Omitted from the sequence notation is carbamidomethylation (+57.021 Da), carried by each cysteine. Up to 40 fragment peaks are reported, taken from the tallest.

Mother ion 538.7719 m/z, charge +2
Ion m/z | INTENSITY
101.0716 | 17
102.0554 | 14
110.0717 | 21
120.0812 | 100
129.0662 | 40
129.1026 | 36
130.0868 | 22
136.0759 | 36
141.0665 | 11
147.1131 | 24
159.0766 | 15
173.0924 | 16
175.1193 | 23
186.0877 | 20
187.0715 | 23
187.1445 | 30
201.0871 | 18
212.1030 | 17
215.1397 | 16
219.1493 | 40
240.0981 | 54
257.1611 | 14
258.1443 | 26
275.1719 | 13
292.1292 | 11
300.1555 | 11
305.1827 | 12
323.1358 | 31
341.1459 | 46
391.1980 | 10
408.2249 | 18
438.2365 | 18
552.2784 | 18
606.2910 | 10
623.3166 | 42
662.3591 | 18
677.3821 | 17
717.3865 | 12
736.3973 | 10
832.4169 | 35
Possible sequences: {"[-17.0265]-QQTLANYQK": "99%"}
Molecular formula: C47H73N13O16
Monoisotopic mass: 1075.5298 Da
Precursor error: -0.5 ppm
Explained intensity: 45%
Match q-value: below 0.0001
Protein match: Probable parvulin-type peptidyl-prolyl cis-trans isomerase (BB3803, Q7WCX5)
Neutral mass: 1075.529 Da
Residues whose order the peaks leave open: Q1-Q2
Identified fragments:
ion	m/z
Q immonium	101.07
y1-H2O	129.10
y1-NH3	130.09
Y immonium	136.08
y1	147.11
a2	212.10
b2	240.10
y2-H2O	257.16
y2-NH3	258.14
y2	275.17
b3-H2O	323.14
b3	341.15
y3	438.24
y4	552.28
y5-NH3	606.29
y5	623.32
y6	736.40

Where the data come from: Species sampled: Bordetella bronchiseptica. Sample details: material: cells; medium: Stainer-Scholte medium. The digest was prepared with trypsin. The data come from Q Exactive.